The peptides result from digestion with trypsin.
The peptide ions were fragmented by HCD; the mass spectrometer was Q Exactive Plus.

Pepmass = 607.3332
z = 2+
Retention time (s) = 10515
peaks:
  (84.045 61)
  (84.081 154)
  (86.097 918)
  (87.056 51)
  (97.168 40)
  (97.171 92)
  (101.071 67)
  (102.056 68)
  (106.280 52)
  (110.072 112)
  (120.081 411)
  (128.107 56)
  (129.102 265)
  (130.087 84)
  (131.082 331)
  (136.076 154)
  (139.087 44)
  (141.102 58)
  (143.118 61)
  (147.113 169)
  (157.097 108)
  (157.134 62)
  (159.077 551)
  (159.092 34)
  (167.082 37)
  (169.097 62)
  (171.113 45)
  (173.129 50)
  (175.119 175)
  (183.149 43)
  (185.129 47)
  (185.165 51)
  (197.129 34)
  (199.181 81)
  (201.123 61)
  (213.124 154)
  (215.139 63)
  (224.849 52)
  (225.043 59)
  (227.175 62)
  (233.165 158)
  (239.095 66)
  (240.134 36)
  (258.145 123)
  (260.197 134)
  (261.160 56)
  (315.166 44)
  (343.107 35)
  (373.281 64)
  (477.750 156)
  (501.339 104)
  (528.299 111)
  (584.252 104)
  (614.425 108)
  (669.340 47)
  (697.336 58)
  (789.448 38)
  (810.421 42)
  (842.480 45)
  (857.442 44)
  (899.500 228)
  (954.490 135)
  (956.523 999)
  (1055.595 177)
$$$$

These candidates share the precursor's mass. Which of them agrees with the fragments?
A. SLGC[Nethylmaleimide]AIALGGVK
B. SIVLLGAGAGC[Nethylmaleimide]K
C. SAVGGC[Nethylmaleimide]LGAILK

C, SAVGGC[Nethylmaleimide]LGAILK. A count of matched b and y ions gives 4 for A, 2 for B and 13 for C.

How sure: secure
Fragment ions:
956.523 y9
86.097 imm. L/I
159.077 b2
131.082 a2
129.102 y1-H2O
899.500 y8
1055.595 y10
147.113 y1
84.081 imm. K-NH3
260.197 y2
258.145 b3
528.299 y10++
157.097 internal VG
614.425 y6
501.339 y5
130.087 y1-NH3
199.181 internal IL-CO
373.281 y3
227.175 internal IL
157.134 internal AI-CO
143.118 internal AV-CO
185.129 internal AI
842.480 y7
171.113 internal AV
315.166 b4
240.134 b3-H2O
343.107 internal GGC[Nethylmaleimide]